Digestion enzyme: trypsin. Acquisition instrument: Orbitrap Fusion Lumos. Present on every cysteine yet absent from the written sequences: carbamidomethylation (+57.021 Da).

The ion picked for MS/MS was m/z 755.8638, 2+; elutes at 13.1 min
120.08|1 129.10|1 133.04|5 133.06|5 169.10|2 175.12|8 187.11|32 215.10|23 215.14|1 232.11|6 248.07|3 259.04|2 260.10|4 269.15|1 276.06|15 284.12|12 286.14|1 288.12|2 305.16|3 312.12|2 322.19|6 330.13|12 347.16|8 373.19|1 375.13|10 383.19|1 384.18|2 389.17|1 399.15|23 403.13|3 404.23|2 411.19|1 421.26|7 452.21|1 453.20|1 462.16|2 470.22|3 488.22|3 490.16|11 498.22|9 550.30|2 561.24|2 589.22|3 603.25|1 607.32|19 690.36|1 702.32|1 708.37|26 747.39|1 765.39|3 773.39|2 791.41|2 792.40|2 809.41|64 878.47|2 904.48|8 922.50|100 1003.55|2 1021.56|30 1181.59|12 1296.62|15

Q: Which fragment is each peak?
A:
y(1) 175.12
y(2) 322.19
y(3) 421.26
y(4) 550.30
y(5) 607.32
y(6) 708.37
y(7) 809.41
y(8) 922.50
y(9) 1021.56
y(10) 1181.59
y(11) 1296.62
b(2) 215.10
b(3) 330.13
b(4) 490.16
b(5) 589.22
b(6) 702.32
y(2)-NH3 305.16
y(3)-NH3 404.23
y(6)-H2O 690.36
y(7)-H2O 791.41
y(8)-H2O 904.48
y(9)-H2O 1003.55
b(3)-H2O 312.12
a(2) 187.11
a(4) 462.16
a(5) 561.24
internal LT 215.14
internal CV-CO 232.11
internal DC-CO 248.07
internal CV 260.10
internal DC 276.06
internal GEV 286.14
internal TGE 288.12
internal CVL 373.19
internal VDC 375.13
internal TTGE 389.17
immonium F 120.08
immonium C(cam) 133.04

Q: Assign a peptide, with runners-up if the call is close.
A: DVDCVLTTGEVFR
Match confidence: 0.99

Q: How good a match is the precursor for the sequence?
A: Theoretical m/z = 755.8639, thus error = -0.2 ppm.

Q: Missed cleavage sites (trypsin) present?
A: No missed cleavages.